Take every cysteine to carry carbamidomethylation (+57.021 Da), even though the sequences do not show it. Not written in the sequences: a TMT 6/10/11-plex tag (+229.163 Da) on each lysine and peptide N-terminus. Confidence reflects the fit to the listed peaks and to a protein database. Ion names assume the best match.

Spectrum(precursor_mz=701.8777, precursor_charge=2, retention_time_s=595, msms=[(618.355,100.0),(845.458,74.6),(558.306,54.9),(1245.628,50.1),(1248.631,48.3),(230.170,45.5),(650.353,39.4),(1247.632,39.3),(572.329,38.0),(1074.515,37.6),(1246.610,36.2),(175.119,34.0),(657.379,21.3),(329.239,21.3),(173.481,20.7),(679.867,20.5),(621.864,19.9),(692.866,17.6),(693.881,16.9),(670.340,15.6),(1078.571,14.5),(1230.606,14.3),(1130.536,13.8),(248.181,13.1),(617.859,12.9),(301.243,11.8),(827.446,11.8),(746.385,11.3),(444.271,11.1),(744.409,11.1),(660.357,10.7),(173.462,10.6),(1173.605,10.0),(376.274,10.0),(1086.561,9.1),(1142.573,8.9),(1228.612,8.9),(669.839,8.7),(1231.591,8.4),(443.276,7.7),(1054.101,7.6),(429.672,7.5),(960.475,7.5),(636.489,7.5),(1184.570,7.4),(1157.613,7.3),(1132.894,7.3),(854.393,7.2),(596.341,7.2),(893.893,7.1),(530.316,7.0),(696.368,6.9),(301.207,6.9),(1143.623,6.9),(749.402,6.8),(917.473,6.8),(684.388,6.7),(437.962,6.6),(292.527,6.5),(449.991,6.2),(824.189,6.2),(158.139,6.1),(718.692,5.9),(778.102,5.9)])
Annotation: {"y1": 175.119, "y8": 746.385, "y10": 960.475, "y11": 1074.515, "b1": 329.239, "b2": 443.276, "b3": 558.306, "b4": 657.379, "b5": 744.409, "b6": 845.458, "b9": 1086.561, "b10": 1157.613, "b6-H2O": 827.446, "a1": 301.243, "a3": 530.316, "parent-H2O++": 692.866, "whole tag": 230.170}
Match: VNDVSTPGSAAR
Estimated probability: 99%
Mods: only the fixed ones | Elemental formula: C55[13C]4H100N17[15N]O21 | Share of listed intensity explained: 34% | Bonds covered: 9 of 11 | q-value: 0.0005 | Species: Chlamydomonas reinhardtii | Measured neutral mass: 1401.741 Da

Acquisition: Sample species: Chlamydomonas reinhardtii. Sample details: material: extracellular vesicles from culture medium. Enzymatic digestion was performed using trypsin. Which instrument and fragmentation? Orbitrap Fusion and HCD.